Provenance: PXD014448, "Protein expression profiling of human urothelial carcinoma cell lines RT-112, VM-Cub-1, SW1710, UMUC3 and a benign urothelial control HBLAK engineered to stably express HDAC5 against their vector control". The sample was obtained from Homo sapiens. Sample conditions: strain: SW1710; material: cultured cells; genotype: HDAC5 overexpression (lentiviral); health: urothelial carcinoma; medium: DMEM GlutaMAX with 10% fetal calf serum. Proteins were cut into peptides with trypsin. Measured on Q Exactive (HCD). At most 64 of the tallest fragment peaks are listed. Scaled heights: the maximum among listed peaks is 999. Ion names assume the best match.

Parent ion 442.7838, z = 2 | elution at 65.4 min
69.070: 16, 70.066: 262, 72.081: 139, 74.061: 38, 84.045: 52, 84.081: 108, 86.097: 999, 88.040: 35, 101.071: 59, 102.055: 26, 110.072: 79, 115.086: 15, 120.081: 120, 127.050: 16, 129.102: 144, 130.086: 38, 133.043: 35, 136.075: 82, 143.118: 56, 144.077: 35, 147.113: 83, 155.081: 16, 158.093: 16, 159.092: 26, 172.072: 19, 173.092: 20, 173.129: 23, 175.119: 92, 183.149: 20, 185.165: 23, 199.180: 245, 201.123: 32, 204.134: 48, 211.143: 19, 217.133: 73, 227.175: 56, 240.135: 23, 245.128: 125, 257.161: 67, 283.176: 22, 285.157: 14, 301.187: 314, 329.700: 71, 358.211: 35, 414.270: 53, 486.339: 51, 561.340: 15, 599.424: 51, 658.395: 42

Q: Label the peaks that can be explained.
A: 147.11: y1, 204.13: y2, 301.19: y3, 414.27: y4, 561.34: y5, 658.40: y6, 329.70: y6²⁺, 227.18: b2, 129.10: y1-H2O, 130.09: y1-NH3, 283.18: y3-H2O, 199.18: a2, 155.08: internal PG, 183.15: internal IP-CO, 211.14: internal IP, 217.13: internal PF-CO, 245.13: internal PF, 358.21: internal IPF, 70.07: imm P, 84.08: imm K-NH3, 86.10: imm L/I, 120.08: imm F

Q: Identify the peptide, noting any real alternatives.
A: IIPFLPGK
Estimated confidence: 0.99

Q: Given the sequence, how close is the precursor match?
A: Theory gives m/z 442.7838; the error is then -0.1 ppm.